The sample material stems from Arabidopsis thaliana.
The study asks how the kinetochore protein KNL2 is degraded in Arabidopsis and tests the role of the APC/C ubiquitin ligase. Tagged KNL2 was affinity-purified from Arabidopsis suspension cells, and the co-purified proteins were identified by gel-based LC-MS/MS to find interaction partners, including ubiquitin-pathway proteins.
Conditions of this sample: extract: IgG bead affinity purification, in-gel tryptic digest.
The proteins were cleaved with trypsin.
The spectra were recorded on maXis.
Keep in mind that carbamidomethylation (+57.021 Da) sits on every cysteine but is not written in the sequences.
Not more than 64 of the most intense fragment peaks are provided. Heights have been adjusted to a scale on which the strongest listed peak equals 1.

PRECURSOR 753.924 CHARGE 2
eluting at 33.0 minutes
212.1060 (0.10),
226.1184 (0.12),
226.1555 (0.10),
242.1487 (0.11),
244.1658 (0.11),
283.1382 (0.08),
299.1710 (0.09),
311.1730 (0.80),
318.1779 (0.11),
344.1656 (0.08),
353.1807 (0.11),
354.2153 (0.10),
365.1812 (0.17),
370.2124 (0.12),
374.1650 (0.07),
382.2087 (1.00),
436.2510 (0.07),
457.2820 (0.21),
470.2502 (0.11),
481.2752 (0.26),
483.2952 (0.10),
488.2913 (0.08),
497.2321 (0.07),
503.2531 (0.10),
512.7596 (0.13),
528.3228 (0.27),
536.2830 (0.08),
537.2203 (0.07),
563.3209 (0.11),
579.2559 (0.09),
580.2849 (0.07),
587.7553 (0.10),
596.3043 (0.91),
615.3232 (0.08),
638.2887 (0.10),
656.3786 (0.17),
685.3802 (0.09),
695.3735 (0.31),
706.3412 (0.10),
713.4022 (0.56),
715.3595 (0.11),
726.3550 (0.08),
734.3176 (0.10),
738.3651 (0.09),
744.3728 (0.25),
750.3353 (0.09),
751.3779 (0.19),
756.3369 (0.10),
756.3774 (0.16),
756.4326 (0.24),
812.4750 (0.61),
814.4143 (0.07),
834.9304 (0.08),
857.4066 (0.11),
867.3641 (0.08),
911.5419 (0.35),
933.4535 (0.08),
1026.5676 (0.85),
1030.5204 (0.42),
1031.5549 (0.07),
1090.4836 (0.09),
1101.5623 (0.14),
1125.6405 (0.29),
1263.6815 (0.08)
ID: [Delta:H(2)C(2)]-VGQAVDVVGQAGRPK
Match confidence: 0.90
Calculated mass: 1505.8314 Da
Matched intensity: 60%
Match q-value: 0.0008
Order not fixed by the main ion series: V1-Q3, G12-R13, P14-K15
Ion assignments:
mz,ion
226.1555,y2-18
244.1658,y2
299.1710,internal QAV
311.1730,b3
354.2153,a4
365.1812,b4-17
382.2087,b4
457.2820,y4
481.2752,b5
528.3228,y5
563.3209,y11(2+)
596.3043,b6
656.3786,y6
695.3735,b7
713.4022,y7
812.4750,y8
911.5419,y9
1026.5676,y10
1125.6405,y11
1263.6815,b13